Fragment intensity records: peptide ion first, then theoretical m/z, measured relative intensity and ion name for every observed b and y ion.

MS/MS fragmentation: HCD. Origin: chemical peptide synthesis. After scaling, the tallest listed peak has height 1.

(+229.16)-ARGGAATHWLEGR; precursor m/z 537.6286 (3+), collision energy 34
175.119[0.28] <y(1)+>
229.158[0.07] <b(2)++>
232.140[0.79] <y(2)+>
321.698[0.03] <b(5)++>
357.216[0.07] <b(6)++>
361.183[0.14] <y(3)+>
399.206[0.28] <y(6)++>
407.740[0.17] <b(7)++>
449.730[0.03] <y(7)++>
457.308[0.03] <b(2)+>
474.267[0.48] <y(4)+>
476.270[1.00] <b(8)++>
569.309[0.31] <b(9)++>
625.851[0.17] <b(10)++>
660.346[0.66] <y(5)+>
690.373[0.28] <b(11)++>
713.426[0.07] <b(6)+>
718.883[0.07] <b(12)++>
814.473[0.14] <b(7)+>
898.453[0.03] <y(7)+>
951.532[0.07] <b(8)+>

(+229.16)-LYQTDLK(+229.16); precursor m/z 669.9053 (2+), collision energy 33
343.254[0.82] <b(1)+>
376.276[0.37] <y(1)+>
489.360[1.00] <y(2)+>
506.318[0.31] <b(2)+>
604.387[0.13] <y(3)+>
634.376[0.22] <b(3)+>
705.434[0.20] <y(4)+>
735.424[0.06] <b(4)+>
833.493[0.12] <y(5)+>
850.451[0.40] <b(5)+>
963.535[0.05] <b(6)+>
996.556[0.24] <y(6)+>

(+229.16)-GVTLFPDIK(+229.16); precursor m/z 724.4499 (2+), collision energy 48
287.192[0.64] <b(1)+>
351.223[0.01] <y(4)++>
376.276[0.42] <y(1)+>
386.260[0.59] <b(2)+>
487.308[1.00] <b(3)+>
489.360[0.59] <y(2)+>
600.392[0.45] <b(4)+>
604.387[0.06] <y(3)+>
701.440[0.27] <y(4)+>
747.460[0.14] <b(5)+>
848.508[0.06] <y(5)+>
959.540[0.05] <b(7)+>
961.592[0.02] <y(6)+>

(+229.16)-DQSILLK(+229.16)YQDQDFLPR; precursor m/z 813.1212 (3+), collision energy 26
175.119[0.05] <y(1)+>
272.172[0.11] <y(2)+>
345.197[0.09] <b(1)+>
385.256[0.02] <y(3)+>
473.256[0.05] <b(2)+>
532.324[0.64] <y(4)+>
560.288[0.02] <b(3)+>
628.903[0.16] <b(7)++>
673.372[0.05] <b(4)+>
710.434[0.09] <b(8)++>
769.912[0.05] <y(10)++>
774.464[0.11] <b(9)++>
775.410[0.36] <y(6)+>
786.456[0.05] <b(5)+>
826.454[0.05] <y(11)++>
831.977[0.77] <b(10)++>
882.996[0.05] <y(12)++>
890.437[0.05] <y(7)+>
896.006[0.02] <b(11)++>
899.540[0.05] <b(6)+>
953.520[1.00] <b(12)++>
983.054[0.05] <y(14)++>
1018.495[0.05] <y(8)+>
1027.054[0.11] <b(13)++>
1047.083[0.09] <y(15)++>
1083.596[0.18] <b(14)++>
1132.122[0.05] <b(15)++>
1181.559[0.05] <y(9)+>

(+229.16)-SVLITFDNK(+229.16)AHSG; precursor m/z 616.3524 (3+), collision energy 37
163.071[0.05] <y(2)+>
300.130[0.42] <y(3)+>
317.202[0.15] <b(1)+>
364.716[0.03] <y(5)++>
371.167[0.10] <y(4)+>
416.271[0.43] <b(2)+>
421.738[0.14] <y(6)++>
479.251[0.04] <y(7)++>
529.355[1.00] <b(3)+>
552.785[0.04] <y(8)++>
603.309[0.05] <y(9)++>
642.439[0.66] <b(4)+>
659.851[0.02] <y(10)++>
716.393[0.02] <y(11)++>
728.425[0.05] <y(5)+>
738.945[0.64] <b(9)++>
743.486[0.32] <b(5)+>
774.464[0.78] <b(10)++>
842.468[0.06] <y(6)+>
890.555[0.03] <b(6)+>
957.495[0.06] <y(7)+>
1005.582[0.12] <b(7)+>
1104.564[0.04] <y(8)+>
1119.625[0.02] <b(8)+>
1205.611[0.03] <y(9)+>
1318.695[0.01] <y(10)+>

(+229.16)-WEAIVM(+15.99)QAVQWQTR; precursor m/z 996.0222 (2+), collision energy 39
175.119[0.29] <y(1)+>
276.167[0.09] <y(2)+>
404.225[0.11] <y(3)+>
416.250[0.51] <b(1)+>
545.292[0.89] <b(2)+>
590.305[0.12] <y(4)+>
616.329[1.00] <b(3)+>
718.363[0.12] <y(5)+>
729.413[0.79] <b(4)+>
817.432[0.08] <y(6)+>
828.482[0.44] <b(5)+>
888.469[0.10] <y(7)+>
975.517[0.03] <b(6)+>
1016.527[0.12] <y(8)+>
1103.576[0.02] <b(7)+>
1163.563[0.02] <y(9)+>
1174.613[0.02] <b(8)+>
1262.631[0.02] <y(10)+>
1273.681[0.02] <b(9)+>

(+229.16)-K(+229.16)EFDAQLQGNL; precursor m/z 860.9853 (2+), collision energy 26
246.145[0.05] <y(2)+>
303.166[0.02] <y(3)+>
431.225[0.12] <y(4)+>
525.305[0.06] <b(5)++>
544.309[0.04] <y(5)+>
587.428[0.05] <b(1)+>
589.335[0.56] <b(6)++>
645.877[0.61] <b(7)++>
672.367[0.03] <y(6)+>
709.906[1.00] <b(8)++>
716.471[0.04] <b(2)+>
738.417[0.44] <b(9)++>
743.405[0.03] <y(7)+>
795.438[0.71] <b(10)++>
863.539[0.04] <b(3)+>
978.566[0.21] <b(4)+>
1049.603[0.09] <b(5)+>
1177.662[0.20] <b(6)+>
1290.746[0.18] <b(7)+>
1418.804[0.03] <b(8)+>
1475.826[0.02] <b(9)+>

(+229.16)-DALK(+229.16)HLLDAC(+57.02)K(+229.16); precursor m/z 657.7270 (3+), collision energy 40
345.197[0.46] <b(1)+>
376.276[0.42] <y(1)+>
416.234[0.35] <b(2)+>
443.792[0.44] <b(4)++>
512.321[1.00] <b(5)++>
529.318[0.31] <b(3)+>
536.306[0.28] <y(2)+>
543.302[0.02] <y(7)++>
568.863[0.43] <b(6)++>
607.344[0.94] <y(3)+>
682.919[0.63] <b(8)++>
718.437[0.06] <b(9)++>
721.931[0.07] <y(8)++>
722.370[0.53] <y(4)+>
778.473[0.05] <y(9)++>
798.453[0.04] <b(10)++>
813.992[0.13] <y(10)++>
835.455[0.63] <y(5)+>
886.576[0.15] <b(4)+>
948.539[0.39] <y(6)+>
1023.635[0.08] <b(5)+>
1085.598[0.31] <y(7)+>
1136.719[0.06] <b(6)+>
1249.803[0.03] <b(7)+>
1364.830[0.05] <b(8)+>

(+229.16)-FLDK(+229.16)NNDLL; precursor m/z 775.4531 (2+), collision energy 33
377.239[0.07] <b(1)+>
481.807[0.03] <b(4)++>
490.323[0.06] <b(2)+>
538.829[0.03] <b(5)++>
595.850[0.07] <b(6)++>
605.350[0.18] <b(3)+>
653.364[1.00] <b(7)++>
709.906[0.24] <b(8)++>
945.557[0.10] <y(6)+>
1060.584[0.03] <y(7)+>
1173.668[0.03] <y(8)+>

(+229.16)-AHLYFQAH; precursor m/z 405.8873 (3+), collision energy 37
156.077[0.59] <y(1)+>
219.637[0.12] <b(2)++>
227.114[0.25] <y(2)+>
276.179[0.07] <b(3)++>
301.207[0.59] <b(1)+>
355.172[0.03] <y(3)+>
357.710[0.04] <b(4)++>
438.266[1.00] <b(2)+>
502.241[0.07] <y(4)+>
551.350[0.28] <b(3)+>
665.304[0.03] <y(5)+>
714.414[0.08] <b(4)+>
861.482[0.02] <b(5)+>

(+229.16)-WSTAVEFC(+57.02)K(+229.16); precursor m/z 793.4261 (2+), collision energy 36
376.276[1.00] <y(1)+>
416.250[0.71] <b(1)+>
503.282[0.28] <b(2)+>
536.306[0.68] <y(2)+>
604.329[0.26] <b(3)+>
675.366[0.87] <b(4)+>
683.375[0.57] <y(3)+>
774.435[0.57] <b(5)+>
812.417[0.61] <y(4)+>
903.477[0.68] <b(6)+>
911.486[0.45] <y(5)+>
982.523[0.24] <y(6)+>
1050.546[0.17] <b(7)+>
1083.571[0.27] <y(7)+>
1170.603[0.77] <y(8)+>

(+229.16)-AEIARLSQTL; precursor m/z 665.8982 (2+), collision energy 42
132.102[0.24] <y(1)+>
233.150[0.33] <y(2)+>
301.207[0.47] <b(1)+>
359.216[0.01] <y(6)++>
361.208[0.03] <y(3)+>
385.740[0.50] <b(5)++>
430.250[0.93] <b(2)+>
442.282[0.06] <b(6)++>
448.240[0.01] <y(4)+>
485.798[0.12] <b(7)++>
543.334[1.00] <b(3)+>
549.827[0.21] <b(8)++>
600.351[0.19] <b(9)++>
614.371[0.61] <b(4)+>
717.425[0.07] <y(6)+>
770.472[0.06] <b(5)+>
788.462[0.24] <y(7)+>
883.556[0.03] <b(6)+>
901.547[0.29] <y(8)+>
970.588[0.06] <b(7)+>
1030.589[0.22] <y(9)+>
1098.647[0.03] <b(8)+>

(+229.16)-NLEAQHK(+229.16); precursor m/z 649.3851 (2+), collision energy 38
344.213[0.51] <b(1)+>
376.276[1.00] <y(1)+>
457.297[0.28] <b(2)+>
513.335[0.62] <y(2)+>
586.340[0.58] <b(3)+>
657.377[0.29] <b(4)+>
712.430[0.35] <y(4)+>
785.435[0.48] <b(5)+>
841.473[0.23] <y(5)+>
922.494[0.24] <b(6)+>
954.557[0.21] <y(6)+>